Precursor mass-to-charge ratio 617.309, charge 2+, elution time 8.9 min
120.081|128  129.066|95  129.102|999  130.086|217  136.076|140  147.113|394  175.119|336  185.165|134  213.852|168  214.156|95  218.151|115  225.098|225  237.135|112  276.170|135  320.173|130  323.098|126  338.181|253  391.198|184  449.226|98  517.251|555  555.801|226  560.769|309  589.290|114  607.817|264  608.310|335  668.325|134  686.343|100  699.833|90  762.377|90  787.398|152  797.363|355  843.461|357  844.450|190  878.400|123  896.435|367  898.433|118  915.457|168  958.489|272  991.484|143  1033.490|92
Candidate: ISHVEYQTEK
Reliability: secure
Also possible: nothing close
Monoisotopic mass: 1232.6037 Da | Cleavages seen: 6 of 9 | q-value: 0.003 | Stretches of unproven order: Y6-E9
Peak annotations: y1-H2O (129.102) | y1-NH3 (130.086) | imm(Y) (136.076) | y1 (147.113) | b3-H2O (320.173) | b3 (338.181) | y8²⁺ (517.251) | y9²⁺ (560.769) | precursor-H2O²⁺ (608.310) | y5 (668.325) | y6 (797.363) | y7 (896.435) | y8 (1033.490)

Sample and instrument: Cleavage enzyme: trypsin. Setup: Q Exactive HF, HCD.